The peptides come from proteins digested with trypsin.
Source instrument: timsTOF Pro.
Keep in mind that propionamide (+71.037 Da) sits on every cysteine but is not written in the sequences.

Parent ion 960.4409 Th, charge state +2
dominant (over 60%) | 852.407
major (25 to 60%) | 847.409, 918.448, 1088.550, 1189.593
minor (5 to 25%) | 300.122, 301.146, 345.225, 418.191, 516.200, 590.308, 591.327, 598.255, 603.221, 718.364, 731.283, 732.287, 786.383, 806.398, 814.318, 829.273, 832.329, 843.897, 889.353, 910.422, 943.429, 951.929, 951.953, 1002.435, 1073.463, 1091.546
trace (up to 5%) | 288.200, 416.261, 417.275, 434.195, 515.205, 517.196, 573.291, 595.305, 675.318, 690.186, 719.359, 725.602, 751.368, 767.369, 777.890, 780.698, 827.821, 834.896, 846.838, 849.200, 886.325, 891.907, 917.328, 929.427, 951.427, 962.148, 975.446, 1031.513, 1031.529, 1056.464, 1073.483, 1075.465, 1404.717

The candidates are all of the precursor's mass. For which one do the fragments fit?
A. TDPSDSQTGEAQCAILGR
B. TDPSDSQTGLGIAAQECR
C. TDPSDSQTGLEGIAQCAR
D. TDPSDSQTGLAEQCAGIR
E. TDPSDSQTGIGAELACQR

D fits best. Matched b and y ions: 12 for A, 13 for B, 13 for C, 19 for D and 13 for E.

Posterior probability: 99%
Fragment annotation: {"288.200": "y2", "345.225": "y3", "416.261": "y4", "515.205": "internal PSDSQ", "516.200": "b5", "573.291": "y5-NH3", "590.308": "y5", "595.305": "y11++", "603.221": "b6", "718.364": "y6", "731.283": "b7", "751.368": "y14-H2O++", "814.318": "b8-H2O", "832.329": "b8", "843.897": "y16-NH3++", "847.409": "y7", "852.407": "y16++", "889.353": "b9", "918.448": "y8", "951.427": "parent-H2O++", "951.929": "parent-NH3++", "1002.435": "b10", "1031.529": "y9", "1056.464": "b11-NH3", "1073.483": "b11", "1088.550": "y10", "1189.593": "y11"}